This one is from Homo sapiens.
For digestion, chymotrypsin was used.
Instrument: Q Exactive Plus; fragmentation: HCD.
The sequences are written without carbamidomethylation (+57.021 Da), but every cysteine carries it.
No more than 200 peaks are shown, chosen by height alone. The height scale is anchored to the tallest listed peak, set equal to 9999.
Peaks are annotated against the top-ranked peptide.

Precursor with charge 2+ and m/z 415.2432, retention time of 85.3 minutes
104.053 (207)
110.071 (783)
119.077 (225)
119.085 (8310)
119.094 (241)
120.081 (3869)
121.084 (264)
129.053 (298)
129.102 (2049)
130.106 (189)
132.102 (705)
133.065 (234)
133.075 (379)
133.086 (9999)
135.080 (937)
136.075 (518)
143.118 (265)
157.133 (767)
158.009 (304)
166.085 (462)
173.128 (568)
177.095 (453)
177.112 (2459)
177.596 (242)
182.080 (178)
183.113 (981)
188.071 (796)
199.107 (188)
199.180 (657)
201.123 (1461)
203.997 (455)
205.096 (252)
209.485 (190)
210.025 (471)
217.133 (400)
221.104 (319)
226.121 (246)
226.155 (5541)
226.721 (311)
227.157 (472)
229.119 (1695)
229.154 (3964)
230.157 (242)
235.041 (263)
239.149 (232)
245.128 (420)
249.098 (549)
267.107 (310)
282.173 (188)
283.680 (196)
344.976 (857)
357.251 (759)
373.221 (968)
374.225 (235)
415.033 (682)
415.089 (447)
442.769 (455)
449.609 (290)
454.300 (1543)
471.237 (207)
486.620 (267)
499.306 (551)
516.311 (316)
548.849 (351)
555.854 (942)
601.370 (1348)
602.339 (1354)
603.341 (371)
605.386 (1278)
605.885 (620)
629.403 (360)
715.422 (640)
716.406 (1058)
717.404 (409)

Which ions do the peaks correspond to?
y1 at 132.102, y2 at 229.154, y3 at 357.251, y4 at 454.300, y5 at 601.370, y6 at 716.406, b2 at 229.119, a2 at 201.123, internal FPK at 373.221, F immonium at 120.081, F immonium isotope at 121.084, y2 isotope at 230.157, internal FPK isotope at 374.225, y6 isotope at 717.404

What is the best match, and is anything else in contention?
{"IDFPKPL": "secure"}

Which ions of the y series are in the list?
y1, y2, y3, y4, y5 and y6.

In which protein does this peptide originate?
Enoyl-CoA delta isomerase 2 (ECI2, O75521), residues 232 to 238.

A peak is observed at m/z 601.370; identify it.
m/z 601.370: y5, the last 5 residues (FPKPL), charge 1+.